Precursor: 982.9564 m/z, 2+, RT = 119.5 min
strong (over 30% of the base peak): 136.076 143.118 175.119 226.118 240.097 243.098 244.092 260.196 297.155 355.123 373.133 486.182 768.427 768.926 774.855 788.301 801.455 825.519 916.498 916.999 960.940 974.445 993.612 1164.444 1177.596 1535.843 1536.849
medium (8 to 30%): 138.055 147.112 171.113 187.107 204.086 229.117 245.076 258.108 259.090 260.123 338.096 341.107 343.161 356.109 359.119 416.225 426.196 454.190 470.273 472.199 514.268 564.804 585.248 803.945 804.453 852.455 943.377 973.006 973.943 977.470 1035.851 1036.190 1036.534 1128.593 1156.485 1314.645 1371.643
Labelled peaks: 175.119: y1; 801.455: y7; 1177.596: y10; 788.301: b7; 1164.444: b10; 470.273: y4-NH3; 973.943: prec-H2O++; 974.445: prec-NH3++; 343.161: int(DNI); 136.076: immonium Y
Possible sequences:
1. TSIDAYDNFDNISLAQR with a sodium ion in place of a proton (+21.982 Da) (unlocalised): tentative
Neutral mass: 1963.898 Da

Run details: Organisms in this study: Homo sapiens and Mus musculus. Enzyme: trypsin. Instrument of acquisition: Q Exactive.